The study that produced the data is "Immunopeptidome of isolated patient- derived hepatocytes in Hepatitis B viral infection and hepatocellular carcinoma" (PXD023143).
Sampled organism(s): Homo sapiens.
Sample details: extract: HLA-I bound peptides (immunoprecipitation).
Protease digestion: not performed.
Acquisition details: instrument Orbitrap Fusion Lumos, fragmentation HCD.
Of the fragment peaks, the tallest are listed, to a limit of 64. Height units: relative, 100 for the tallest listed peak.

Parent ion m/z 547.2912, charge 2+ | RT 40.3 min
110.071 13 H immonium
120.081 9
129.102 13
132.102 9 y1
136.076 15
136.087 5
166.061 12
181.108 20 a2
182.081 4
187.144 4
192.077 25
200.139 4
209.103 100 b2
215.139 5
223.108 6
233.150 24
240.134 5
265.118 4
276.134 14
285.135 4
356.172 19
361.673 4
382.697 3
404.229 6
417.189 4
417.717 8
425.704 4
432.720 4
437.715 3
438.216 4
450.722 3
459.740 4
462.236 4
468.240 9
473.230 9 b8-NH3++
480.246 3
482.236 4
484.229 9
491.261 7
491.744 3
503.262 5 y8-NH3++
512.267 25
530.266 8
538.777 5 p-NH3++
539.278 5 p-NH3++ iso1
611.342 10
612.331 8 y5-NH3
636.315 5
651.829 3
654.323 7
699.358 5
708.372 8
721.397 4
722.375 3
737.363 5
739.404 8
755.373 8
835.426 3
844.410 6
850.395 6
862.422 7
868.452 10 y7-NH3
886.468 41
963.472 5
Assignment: AHQQQQQLL
Match confidence: likely, 75%
Close rivals: none found
Precursor neutral mass: 1092.568 Da
Apparently also in the isolation window: AHFQKSYTL, charge 2, m/z 547.78; its peaks: y2 233.150, b3 356.172, b4 484.229, y5 611.342, b6 699.358, y6 739.404, b7 862.422, y7 886.468, b8 963.472